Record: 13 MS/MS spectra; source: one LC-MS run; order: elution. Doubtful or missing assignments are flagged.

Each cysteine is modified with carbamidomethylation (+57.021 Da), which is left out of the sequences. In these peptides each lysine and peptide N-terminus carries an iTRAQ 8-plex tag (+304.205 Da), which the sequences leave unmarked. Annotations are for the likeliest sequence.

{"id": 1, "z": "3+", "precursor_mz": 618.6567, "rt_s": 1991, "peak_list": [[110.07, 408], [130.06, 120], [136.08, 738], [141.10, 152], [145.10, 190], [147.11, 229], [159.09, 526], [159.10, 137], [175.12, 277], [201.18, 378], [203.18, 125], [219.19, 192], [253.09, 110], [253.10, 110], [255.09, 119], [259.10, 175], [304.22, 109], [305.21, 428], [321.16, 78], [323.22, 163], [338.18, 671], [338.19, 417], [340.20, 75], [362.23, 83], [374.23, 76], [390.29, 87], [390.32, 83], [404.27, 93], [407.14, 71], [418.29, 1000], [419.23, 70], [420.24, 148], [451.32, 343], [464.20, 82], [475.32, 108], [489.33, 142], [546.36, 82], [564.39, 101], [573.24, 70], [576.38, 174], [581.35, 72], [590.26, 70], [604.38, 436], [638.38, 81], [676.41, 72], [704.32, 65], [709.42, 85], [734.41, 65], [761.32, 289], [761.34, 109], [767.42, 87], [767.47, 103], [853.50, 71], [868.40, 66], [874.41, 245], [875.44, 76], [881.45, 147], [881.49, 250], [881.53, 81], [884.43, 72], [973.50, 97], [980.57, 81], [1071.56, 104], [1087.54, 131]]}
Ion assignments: y1 +R (175.12), y2 +Y (338.18), y4 +HD (590.26), y5 +N (704.32), y6 +G (761.32), y7 +L (874.41), y8 +V (973.50), y9 +N (1087.54), b1 +I (418.29), b2 +W (604.38), b4 +YN (881.49), y2-NH3 (321.16), y4-NH3 (573.24), a2 (576.38), imm H (110.07), imm Y (136.08), imm W (159.09), intact tag (305.21)
Ranked matches: {"IWYNVLGNHDYR": "confident, 99%"}
Matched intensity: 51%
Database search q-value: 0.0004

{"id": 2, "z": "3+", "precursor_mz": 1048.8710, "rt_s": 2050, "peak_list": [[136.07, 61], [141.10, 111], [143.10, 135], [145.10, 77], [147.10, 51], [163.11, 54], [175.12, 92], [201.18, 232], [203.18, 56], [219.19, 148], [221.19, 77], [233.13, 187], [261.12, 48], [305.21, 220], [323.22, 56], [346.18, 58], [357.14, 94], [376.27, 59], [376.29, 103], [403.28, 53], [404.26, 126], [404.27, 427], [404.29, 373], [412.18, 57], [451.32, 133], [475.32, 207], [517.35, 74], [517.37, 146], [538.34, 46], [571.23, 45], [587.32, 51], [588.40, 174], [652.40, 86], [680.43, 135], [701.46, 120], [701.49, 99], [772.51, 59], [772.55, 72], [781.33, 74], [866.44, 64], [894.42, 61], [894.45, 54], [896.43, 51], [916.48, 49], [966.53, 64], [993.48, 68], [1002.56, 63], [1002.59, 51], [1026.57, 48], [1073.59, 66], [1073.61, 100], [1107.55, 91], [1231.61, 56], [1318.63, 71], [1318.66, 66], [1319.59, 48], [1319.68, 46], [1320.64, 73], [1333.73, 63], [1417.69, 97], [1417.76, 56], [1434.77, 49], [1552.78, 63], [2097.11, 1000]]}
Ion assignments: y1 +K (451.32), y2 +S (538.34), y3 +N (652.40), y6 +NEA (966.53), y12 (1552.78), b1 +V (404.27), b2 +A (475.32), b3 +I (588.40), b4 +L (701.49), b5 +A (772.51), a1 (376.29), internal PSGD (357.14), imm Y (136.07), intact tag (305.21)
Ranked matches: {"VAILANDAPYPYPSGDMVNEANSK": "fairly confident, 90%"}
Matched intensity: 26%
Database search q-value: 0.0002
Likely co-fragmented peptide: VLYVSGEESLEQIGNR, 2+, precursor 1049.06. Ions: y1 (175.12), y3 (346.18), b3 (680.43), y8 (916.48), y13 (1417.69)

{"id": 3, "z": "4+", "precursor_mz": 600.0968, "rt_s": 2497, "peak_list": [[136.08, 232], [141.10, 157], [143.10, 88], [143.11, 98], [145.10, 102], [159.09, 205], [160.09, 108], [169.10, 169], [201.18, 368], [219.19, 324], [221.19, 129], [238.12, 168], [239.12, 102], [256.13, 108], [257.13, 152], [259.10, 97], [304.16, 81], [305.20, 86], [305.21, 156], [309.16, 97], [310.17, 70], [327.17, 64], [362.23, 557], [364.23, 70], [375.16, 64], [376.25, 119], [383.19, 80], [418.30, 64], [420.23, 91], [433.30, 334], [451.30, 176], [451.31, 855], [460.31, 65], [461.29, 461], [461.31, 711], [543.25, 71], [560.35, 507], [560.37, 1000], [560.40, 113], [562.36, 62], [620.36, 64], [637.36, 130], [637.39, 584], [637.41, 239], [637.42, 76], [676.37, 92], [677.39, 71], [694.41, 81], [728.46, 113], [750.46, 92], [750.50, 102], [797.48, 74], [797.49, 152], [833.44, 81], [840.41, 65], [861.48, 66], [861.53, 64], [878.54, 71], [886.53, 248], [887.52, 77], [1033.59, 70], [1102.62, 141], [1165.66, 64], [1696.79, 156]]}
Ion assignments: y1 +K (451.31), y2 +W (637.39), y4 +QI (878.54), b1 +G (362.23), b2 +V (461.31), b3 +V (560.37), b5 +PA (728.46), b7 +SA (886.53), b8 +F (1033.59), y2-NH3 (620.36), y4-NH3 (861.53), b6-H2O (797.48), b9-H2O (1102.62), a2 (433.30), internal PA (169.10), internal PAS-H2O (238.12), internal PAS (256.13), imm W (159.09), intact tag (305.21)
Ranked matches: {"GVVPASAFSISAQQIWK": "confident, 99%"}
Matched intensity: 49%
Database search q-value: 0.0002

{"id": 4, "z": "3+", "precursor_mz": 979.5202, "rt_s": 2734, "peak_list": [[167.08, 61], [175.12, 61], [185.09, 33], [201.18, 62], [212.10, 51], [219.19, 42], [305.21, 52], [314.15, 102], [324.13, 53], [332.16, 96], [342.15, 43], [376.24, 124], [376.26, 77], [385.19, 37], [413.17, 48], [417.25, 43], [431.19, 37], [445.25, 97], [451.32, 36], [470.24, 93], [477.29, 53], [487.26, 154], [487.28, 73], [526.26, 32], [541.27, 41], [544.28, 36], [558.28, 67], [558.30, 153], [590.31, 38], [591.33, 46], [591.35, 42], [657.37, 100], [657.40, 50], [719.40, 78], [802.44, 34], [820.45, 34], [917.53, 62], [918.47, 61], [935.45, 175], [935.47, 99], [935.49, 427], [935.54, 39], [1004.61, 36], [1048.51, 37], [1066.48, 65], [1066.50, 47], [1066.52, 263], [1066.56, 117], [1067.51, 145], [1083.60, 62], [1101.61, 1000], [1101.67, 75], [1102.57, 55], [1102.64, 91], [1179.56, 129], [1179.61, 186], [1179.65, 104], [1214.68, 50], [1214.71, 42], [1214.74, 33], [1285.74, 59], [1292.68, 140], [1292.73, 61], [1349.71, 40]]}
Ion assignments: y1 +R (175.12), y4 +PNT (487.26), y5 +A (558.30), y6 +V (657.37), y8 +FL (917.53), y10 +PS (1101.61), y11 +I (1214.68), y12 +A (1285.74), b2 +AT (477.29), b3 +N (591.33), b4 +Q (719.40), b5 +T (820.45), b6 +D (935.47), b7 +M (1066.52), b8 +L (1179.61), b9 +I (1292.68), b10 +G (1349.71), y4-NH3 (470.24), y5-NH3 (541.27), y10-H2O (1083.60), b5-H2O (802.44), b7-H2O (1048.51), internal PS-H2O (167.08), internal PS (185.09), internal PN (212.10), internal PSF (332.16)
Ranked matches: {"ATNQTDMLIGGSGTAIPSFLVAPNTR": "confident, 99%"}
Matched intensity: 52%
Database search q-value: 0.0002

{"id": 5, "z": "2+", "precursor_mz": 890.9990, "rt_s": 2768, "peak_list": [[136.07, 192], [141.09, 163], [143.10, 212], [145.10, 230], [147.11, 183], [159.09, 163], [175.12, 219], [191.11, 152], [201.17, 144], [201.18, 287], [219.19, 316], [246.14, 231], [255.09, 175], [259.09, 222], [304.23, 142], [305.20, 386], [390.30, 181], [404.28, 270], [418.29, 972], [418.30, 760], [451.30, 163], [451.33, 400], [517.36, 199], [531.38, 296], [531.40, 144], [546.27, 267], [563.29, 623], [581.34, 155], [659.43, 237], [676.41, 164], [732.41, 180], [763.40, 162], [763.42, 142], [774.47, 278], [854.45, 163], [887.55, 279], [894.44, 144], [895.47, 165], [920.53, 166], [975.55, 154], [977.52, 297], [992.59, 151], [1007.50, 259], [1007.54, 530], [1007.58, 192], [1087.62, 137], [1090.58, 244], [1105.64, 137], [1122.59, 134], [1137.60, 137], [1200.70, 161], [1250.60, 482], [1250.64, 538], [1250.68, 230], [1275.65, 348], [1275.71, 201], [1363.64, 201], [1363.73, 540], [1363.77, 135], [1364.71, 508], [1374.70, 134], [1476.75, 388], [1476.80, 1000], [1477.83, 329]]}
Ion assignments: y1 +R (175.12), y5 (563.29), y7 +SI (763.40), y8 +M (894.44), y9 +L (1007.54), y12 +GAD (1250.60), y13 +L (1363.73), b1 +L (418.30), b2 +L (531.38), b4 +GA (659.43), b5 +D (774.47), b6 +L (887.55), b8 +MS (1105.64), y5-NH3 (546.27), b8-H2O (1087.62), b9-H2O (1200.70), a1 (390.30), imm Y (136.07)
Ranked matches: {"LLGADLMSIPGAYR": "confident, 99%"}
Matched intensity: 32%
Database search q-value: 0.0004
Protein: Synaptotagmin (Ahy_A03g016421, A0A445E374)
Position in protein: 211-224
Taxon: Arachis hypogaea

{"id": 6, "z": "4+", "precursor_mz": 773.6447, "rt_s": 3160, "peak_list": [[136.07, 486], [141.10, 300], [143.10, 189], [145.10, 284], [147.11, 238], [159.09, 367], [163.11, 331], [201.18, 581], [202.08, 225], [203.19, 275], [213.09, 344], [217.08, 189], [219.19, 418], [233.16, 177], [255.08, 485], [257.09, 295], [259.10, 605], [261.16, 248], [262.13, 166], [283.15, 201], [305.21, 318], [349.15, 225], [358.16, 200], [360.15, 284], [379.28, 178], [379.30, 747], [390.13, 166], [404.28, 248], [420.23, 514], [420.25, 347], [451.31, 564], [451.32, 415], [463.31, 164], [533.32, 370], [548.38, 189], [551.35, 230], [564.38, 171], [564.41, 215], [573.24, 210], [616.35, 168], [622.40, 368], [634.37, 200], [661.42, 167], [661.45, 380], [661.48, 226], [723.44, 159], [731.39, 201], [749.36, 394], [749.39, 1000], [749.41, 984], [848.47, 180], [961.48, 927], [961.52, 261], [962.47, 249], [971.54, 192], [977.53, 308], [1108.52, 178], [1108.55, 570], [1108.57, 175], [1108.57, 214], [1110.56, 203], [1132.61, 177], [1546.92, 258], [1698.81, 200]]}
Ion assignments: y1 +K (451.32), y2 +L (564.41), b1 +V (404.28), b2 +F (551.35), b3 +A (622.40), b5 +PE (848.47), b6 +E (977.53), y3-H2O (661.42)
Ranked matches: {"VFAPEEWEASELDGTSFAAADLK": "fairly confident, 90%"}
Matched intensity: 10%
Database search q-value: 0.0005
Protein: phenylalanine--tRNA ligase (Ahy_A04g018428, A0A444ZLT3)
Position in protein: 210-232
Taxon: Arachis hypogaea

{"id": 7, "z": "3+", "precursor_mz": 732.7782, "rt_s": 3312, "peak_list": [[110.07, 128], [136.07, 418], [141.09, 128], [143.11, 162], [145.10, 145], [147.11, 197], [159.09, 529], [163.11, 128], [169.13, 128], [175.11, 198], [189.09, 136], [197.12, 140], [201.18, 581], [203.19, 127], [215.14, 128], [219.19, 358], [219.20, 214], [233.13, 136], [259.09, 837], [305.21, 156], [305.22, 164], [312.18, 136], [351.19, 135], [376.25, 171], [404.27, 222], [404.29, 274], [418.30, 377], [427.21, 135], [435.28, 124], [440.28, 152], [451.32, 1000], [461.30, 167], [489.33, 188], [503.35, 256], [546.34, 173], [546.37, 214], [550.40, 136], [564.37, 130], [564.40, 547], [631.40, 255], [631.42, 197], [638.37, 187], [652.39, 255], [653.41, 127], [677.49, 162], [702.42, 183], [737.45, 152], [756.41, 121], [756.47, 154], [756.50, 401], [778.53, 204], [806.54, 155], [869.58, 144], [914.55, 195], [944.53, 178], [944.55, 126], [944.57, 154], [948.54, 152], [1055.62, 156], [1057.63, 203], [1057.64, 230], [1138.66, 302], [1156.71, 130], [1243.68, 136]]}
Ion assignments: y1 +K (451.32), y2 +L (564.40), y3 +L (677.49), y4 +T (778.53), b1 +L (418.30), b2 +A (489.33), b3 +G (546.37), b5 +PL (756.50), b6 +L (869.58), b8 +AD (1055.62), b9 +T (1156.71), b9-H2O (1138.66), imm Y (136.07)
Ranked matches: {"LAGPLLADTYVTLLK": "fairly confident, 90%"}
Matched intensity: 30%
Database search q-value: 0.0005

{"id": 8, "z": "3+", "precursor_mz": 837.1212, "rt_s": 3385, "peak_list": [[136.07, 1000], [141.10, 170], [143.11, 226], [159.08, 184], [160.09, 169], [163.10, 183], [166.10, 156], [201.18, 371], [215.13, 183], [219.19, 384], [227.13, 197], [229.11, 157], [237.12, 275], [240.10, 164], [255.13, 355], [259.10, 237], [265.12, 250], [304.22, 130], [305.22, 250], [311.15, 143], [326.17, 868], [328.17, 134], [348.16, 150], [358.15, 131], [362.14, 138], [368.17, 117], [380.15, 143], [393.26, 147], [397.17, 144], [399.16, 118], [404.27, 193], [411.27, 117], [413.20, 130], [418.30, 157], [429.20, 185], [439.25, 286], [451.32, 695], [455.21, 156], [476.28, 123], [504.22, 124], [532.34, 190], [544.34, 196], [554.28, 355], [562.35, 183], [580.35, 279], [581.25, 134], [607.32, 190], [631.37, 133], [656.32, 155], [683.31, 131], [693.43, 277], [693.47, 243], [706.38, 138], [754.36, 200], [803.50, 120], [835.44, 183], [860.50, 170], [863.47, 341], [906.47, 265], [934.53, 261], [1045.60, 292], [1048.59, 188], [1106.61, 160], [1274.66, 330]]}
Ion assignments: y4 (476.28), y5 +M (607.32), y6 +V (706.38), y7 +E (835.44), y8 +A (906.47), y12 (1274.66), b1 +L (418.30), b3 +GS (562.35), b6 +TAE (863.47), b7 +A (934.53), b3-H2O (544.34)
Ranked matches: {"LGSTAEALTSPASLAEVMLSTR": "fairly confident, 90%"}
Matched intensity: 16%
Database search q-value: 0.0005

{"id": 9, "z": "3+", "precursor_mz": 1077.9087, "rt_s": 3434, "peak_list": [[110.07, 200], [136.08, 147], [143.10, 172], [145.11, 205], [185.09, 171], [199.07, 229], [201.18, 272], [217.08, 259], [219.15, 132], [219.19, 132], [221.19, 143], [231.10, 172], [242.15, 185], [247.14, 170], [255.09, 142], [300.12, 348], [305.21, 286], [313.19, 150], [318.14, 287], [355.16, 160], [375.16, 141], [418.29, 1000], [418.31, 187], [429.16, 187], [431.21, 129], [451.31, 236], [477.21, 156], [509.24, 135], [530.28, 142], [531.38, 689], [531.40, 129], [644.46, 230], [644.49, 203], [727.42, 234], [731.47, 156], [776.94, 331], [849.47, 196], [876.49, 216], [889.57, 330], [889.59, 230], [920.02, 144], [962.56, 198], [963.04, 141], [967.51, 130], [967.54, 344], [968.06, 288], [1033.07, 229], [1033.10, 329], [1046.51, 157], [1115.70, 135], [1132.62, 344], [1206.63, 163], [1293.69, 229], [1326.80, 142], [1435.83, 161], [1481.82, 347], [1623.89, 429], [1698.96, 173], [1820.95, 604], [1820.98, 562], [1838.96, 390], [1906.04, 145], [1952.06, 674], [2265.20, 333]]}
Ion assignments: b1 +I (418.29), b2 +I (531.38), b3 +I (644.46), b6 +SGT (889.57), b11 (1481.82), b12^2 +A (776.94), b13 +A (1623.89), b14^2 +Q (876.49), b15 +S (1838.96), b16 +L (1952.06), b17^2 +I (1033.10), b19^2 +QA (1132.62), y4-H2O (375.16), b15-H2O (1820.98), b16-H2O^2 (967.54), internal PEQ (355.16), internal LSET (431.21), imm H (110.07), intact tag (305.21)
Ranked matches: {"IIISGTPEQTHAAQSLIQAFVLSETESG": "fairly confident, 90%"}
Matched intensity: 45%
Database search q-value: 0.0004

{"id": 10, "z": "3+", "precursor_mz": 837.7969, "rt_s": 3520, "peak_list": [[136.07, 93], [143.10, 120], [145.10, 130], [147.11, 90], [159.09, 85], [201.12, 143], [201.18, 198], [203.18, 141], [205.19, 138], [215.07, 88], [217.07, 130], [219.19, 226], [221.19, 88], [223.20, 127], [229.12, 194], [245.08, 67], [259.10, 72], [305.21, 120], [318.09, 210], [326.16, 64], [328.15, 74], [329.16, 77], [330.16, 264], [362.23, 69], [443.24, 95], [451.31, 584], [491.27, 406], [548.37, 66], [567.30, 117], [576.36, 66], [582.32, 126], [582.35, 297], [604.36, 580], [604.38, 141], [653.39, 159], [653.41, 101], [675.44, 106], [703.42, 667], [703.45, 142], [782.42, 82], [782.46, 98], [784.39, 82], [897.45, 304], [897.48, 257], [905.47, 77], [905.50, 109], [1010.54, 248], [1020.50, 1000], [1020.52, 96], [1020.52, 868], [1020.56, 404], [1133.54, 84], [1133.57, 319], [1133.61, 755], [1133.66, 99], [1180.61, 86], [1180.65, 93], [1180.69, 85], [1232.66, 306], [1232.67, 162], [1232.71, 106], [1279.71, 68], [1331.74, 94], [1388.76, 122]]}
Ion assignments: y1 +K (451.31), y2 +M (582.35), y3 +A (653.39), y4 +E (782.42), y5 +D (897.45), y6 +I (1010.54), y8 +GI (1180.65), y9 +V (1279.71), b1 +G (362.23), b2 +E (491.27), b3 +L (604.36), b4 +V (703.42), b6 +SD (905.50), b7 +D (1020.52), b8 +L (1133.61), b9 +V (1232.67), b10 +V (1331.74), b11 +G (1388.76), y8-NH3^2 (582.32), a3 (576.36), internal SDD (318.09)
Ranked matches: {"GELVSDDLVVGIIDEAMK": "confident, 99%"}
Matched intensity: 42%
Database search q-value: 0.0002

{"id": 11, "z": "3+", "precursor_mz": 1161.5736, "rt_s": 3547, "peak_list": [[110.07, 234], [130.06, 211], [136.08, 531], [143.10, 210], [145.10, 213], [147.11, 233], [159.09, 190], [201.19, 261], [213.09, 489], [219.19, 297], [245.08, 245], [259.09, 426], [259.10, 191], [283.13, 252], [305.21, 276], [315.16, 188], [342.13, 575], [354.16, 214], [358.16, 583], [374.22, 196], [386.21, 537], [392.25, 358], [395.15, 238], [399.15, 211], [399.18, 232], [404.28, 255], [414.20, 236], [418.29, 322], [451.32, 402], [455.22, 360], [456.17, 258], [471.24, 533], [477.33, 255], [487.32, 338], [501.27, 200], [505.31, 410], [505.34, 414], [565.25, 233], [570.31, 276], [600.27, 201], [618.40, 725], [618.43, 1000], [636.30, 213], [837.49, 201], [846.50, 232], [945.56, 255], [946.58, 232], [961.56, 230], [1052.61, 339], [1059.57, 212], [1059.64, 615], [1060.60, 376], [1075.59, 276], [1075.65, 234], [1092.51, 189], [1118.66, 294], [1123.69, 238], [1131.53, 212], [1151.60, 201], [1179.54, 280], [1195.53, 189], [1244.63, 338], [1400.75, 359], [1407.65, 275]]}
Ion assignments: y5 (565.25), y5^2 (283.13), y11 (1195.53), b1 +S (392.25), b2 +L (505.34), b3 +L (618.43), b5 +PM (846.50), b6 +V (945.56), b7 +N (1059.64), b10 +PDE (1400.75), y4-CH4SO (386.21), y11-CH4SO (1131.53), b2-H2O (487.32), a2 (477.33), imm W (159.09), intact tag (305.21)
Ranked matches: {"SLLPMVNPDEIVFGGWDISNMNLADAM[Oxidation]GR": "leaning, 70%", "SLLPMVNPDEIVFGGWDISNM[Oxidation]NLADAMGR": "doubtful, 15%"}
The doubt is over which residue is modified.
Protein: inositol-3-phosphate synthase (Ahy_A03g011898, A0A444ZX63)
Position in protein: 127-155
Taxon: Arachis hypogaea

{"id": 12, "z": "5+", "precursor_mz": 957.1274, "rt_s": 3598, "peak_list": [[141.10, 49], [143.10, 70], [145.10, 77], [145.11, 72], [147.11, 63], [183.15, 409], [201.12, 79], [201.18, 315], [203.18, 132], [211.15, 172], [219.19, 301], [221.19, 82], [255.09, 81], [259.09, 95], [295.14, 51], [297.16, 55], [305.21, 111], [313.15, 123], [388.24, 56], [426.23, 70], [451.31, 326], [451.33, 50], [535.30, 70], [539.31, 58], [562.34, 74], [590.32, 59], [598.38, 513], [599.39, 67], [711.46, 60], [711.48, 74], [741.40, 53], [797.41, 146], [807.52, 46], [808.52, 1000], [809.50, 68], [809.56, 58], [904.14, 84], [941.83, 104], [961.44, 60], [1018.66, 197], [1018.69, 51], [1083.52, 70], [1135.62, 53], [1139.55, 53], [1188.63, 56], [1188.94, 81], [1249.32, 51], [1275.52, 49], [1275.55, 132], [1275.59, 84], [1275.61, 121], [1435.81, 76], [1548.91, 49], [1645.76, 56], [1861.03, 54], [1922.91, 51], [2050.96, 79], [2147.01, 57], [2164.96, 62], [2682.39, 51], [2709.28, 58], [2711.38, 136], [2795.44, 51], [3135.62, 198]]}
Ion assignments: y1 +K (451.31), y2 +F (598.38), y3 +L (711.46), y4 +P (808.52), y6 +PI (1018.66), b2 +TE (535.30), b4 +FD (797.41), b8 (1275.55), b11 +VRD (1645.76), b14 +LYE (2050.96), b16 +GG (2164.96), b17^2 +I (1139.55), b18^3 +K (904.14), b19^3 +L (941.83), b22 +PTN (3135.62), b26^3 (1188.63), b16-H2O (2147.01), internal LP-CO (183.15), internal LS (201.12), internal LP (211.15), internal PTN-H2O (295.14), internal PTN (313.15), internal PTNIL (539.31)
Ranked matches: {"TEFDSFEDVRDLYEGGIKLPTNILSDLSPIPLFK": "fairly confident, 90%"}
Matched intensity: 55%
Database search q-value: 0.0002
Protein: Lipoxygenase (Ahy_A09g045482, A0A445BMH6)
Position in protein: 308-341
Taxon: Arachis hypogaea

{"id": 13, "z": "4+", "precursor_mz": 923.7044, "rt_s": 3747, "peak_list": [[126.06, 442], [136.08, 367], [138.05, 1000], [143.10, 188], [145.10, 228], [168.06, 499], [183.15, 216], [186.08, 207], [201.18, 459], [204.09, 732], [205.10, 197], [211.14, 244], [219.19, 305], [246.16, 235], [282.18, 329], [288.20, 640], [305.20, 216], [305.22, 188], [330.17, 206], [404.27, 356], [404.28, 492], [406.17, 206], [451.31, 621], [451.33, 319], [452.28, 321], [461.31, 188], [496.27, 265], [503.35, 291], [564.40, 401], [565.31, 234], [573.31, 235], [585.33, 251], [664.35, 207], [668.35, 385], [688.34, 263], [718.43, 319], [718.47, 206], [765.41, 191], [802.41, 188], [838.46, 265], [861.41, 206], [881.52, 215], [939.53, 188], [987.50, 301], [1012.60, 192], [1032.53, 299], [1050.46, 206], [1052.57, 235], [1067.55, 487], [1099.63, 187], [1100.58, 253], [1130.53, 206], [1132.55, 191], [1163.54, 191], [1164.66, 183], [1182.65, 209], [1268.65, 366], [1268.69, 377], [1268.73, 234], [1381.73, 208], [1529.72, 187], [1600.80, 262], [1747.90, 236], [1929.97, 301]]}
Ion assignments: y2 +AR (246.16), y5 +NVN (573.31), y6 +D (688.34), b1 +V (404.28), b2 +G (461.31), b12 (1600.80), intact tag (305.22)
Ranked matches: {"VGPETENVFHDAFWENMSVVINALDNVNAR": "tentative, 60%"}

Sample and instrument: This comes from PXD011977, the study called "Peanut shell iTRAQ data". Taxon: Arachis hypogaea. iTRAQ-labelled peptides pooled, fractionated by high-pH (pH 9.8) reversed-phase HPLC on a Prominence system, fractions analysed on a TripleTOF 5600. Recorded for this sample: run type: fraction series; material: shell; extract: high-pH reversed-phase peptide fraction; itraq channels: mixed treatment conditions. Proteolytic enzyme: trypsin. Recorded on TripleTOF 5600.